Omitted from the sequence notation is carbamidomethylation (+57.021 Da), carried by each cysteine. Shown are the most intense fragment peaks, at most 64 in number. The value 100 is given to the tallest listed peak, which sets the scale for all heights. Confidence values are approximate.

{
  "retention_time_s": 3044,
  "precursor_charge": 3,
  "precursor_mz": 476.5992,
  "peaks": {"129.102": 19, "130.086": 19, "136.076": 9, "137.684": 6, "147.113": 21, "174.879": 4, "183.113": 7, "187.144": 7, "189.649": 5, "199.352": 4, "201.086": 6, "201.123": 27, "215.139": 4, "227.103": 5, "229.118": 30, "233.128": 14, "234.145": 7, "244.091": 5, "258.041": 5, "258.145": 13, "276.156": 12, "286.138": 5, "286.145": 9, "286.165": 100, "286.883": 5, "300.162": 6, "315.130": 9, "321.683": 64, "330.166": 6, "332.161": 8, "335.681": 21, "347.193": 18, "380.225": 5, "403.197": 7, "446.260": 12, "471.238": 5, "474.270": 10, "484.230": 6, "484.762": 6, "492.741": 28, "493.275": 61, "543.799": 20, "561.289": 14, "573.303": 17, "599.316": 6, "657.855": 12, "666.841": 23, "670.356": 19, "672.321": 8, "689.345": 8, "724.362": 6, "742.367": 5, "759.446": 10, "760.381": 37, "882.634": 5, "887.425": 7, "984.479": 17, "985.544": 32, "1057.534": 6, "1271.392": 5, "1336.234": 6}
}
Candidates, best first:
1. LDLTPEQRLQSK: 99%
Modified residues: none
Chemical formula: C61H106N18O21
Theoretical neutral mass: 1426.7780 Da
Intensity explained: 31%
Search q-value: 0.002
Source protein: Dynein light intermediate chain (LOC113507896, A0A7E5X1S9)
Labelled peaks: 147.113 [y1], 234.145 [y2], 759.446 [y6], 380.225 [y6(2+)], 985.544 [y8], 493.275 [y8(2+)], 543.799 [y9(2+)], 657.855 [y11(2+)], 229.118 [b2], 129.102 [y1-H2O], 130.086 [y1-NH3], 484.762 [y8-NH3(2+)], 201.123 [a2], 330.166 [int. DLT]

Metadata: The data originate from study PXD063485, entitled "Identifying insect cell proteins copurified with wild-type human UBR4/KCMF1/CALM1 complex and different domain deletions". Material from Trichoplusia ni was analysed. Proteolysis: trypsin. Acquired on Orbitrap Exploris 480 with HCD.